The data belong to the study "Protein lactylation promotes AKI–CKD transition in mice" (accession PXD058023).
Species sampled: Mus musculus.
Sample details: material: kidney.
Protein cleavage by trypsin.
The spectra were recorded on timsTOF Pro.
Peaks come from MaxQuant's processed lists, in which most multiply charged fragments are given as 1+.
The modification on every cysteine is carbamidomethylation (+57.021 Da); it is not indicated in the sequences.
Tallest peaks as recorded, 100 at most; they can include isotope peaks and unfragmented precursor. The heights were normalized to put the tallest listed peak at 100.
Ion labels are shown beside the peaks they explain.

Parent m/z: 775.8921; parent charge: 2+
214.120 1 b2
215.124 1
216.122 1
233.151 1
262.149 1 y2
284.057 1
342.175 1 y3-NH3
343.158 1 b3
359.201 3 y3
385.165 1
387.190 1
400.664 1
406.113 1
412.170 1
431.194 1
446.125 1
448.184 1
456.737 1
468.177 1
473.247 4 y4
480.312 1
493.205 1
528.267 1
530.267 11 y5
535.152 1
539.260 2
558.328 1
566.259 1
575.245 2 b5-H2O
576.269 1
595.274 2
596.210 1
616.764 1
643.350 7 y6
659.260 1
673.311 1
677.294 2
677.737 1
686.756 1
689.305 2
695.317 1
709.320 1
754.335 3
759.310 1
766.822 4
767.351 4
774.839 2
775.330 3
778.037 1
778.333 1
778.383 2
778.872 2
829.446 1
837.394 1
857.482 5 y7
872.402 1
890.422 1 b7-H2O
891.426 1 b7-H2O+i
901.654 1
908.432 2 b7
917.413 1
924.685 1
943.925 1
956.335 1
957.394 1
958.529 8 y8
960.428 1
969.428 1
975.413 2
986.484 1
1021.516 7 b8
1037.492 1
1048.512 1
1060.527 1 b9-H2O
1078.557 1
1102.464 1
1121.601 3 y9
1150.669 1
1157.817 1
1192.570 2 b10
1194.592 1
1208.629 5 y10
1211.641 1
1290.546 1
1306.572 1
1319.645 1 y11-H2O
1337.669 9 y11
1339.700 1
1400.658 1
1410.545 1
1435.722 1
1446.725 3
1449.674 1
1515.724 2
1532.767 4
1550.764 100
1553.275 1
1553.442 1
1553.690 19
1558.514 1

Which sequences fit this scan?
NVESYTK[+86.0368]LGNPSR
Certainty: probable, 90%
Could also be: none in contention

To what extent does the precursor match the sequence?
Theory gives m/z 775.8941; the error is then -2.6 ppm.

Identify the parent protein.
Dolichyl-diphosphooligosaccharide--protein glycosyltransferase subunit 1 (Rpn1, Q91YQ5), residues 182 to 194.